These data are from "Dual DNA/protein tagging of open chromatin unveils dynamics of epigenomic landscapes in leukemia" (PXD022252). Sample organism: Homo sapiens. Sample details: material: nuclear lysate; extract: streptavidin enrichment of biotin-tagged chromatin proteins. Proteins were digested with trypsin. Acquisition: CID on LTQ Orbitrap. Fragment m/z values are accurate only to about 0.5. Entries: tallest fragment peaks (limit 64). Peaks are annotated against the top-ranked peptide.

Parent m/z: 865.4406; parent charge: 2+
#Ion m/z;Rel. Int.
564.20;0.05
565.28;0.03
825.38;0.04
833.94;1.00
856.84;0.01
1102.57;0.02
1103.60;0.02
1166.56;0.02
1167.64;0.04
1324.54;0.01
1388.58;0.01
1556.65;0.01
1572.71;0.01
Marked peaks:
564.20,y4
1166.56,b8
Possible sequences:
- [TMT6plex]-IM[Oxidation]NSFVNDIFER [60%]
Observed mass: 1728.867 Da